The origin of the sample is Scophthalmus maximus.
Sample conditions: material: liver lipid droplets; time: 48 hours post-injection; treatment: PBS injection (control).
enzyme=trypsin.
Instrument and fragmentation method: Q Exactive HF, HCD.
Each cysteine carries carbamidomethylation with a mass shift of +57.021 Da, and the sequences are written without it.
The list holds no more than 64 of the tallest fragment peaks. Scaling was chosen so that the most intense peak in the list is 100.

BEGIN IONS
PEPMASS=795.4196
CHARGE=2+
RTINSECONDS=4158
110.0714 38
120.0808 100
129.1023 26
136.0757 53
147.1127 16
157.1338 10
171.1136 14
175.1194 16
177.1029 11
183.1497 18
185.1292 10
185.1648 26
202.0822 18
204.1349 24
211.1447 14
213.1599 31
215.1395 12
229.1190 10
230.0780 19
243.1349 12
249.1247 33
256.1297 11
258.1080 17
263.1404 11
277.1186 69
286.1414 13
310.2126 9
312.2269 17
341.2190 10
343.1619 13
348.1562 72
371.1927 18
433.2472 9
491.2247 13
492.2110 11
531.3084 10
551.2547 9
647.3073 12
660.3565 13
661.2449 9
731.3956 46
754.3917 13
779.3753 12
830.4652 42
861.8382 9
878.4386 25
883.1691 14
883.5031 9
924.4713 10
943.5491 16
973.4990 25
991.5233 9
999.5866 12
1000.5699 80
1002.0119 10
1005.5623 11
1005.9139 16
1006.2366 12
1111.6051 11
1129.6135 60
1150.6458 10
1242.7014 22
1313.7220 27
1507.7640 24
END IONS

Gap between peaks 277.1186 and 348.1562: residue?
It works out to 71.0376, which fits alanine (A) (residue mass 71.0371).

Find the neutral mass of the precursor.
M = (m/z − 1.00728) × 2 = 1588.825 Da.

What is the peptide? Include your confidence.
{"FEALEGLVAEDLVGK": "90%"}

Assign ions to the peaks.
[(120.0808, "immonium F"), (1000.5699, "y10"), (348.1562, "b3"), (277.1186, "b2"), (1129.6135, "y11"), (731.3956, "y7"), (830.4652, "y8"), (249.1247, "a2"), (213.1599, "LV internal"), (1313.7220, "y13"), (185.1648, "LV-CO internal"), (129.1023, "y1-H2O"), (204.1349, "y2"), (1242.7014, "y12"), (371.1927, "ALEG internal"), (147.1127, "y1"), (943.5491, "y9"), (171.1136, "GL internal"), (660.3565, "y6"), (215.1395, "LE-CO internal"), (647.3073, "b6"), (243.1349, "LE internal"), (1111.6051, "y11-H2O"), (341.2190, "GLVA internal"), (185.1292, "AL internal"), (157.1338, "AL-CO internal"), (229.1190, "DL internal")]

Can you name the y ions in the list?
y1, y2, y6, y7, y8, y9, y10, y11, y12 and y13.

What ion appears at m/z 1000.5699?
The ion observed at m/z 1000.5699 is y10. It represents the last 10 residues (GLVAEDLVGK), charge 1+.

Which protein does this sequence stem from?
Matrix AAA peptidase interacting protein 1 (maip1, A0A8D3B8B4), residues 135 to 149 (shared; other genes: 1).

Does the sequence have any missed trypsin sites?
Zero.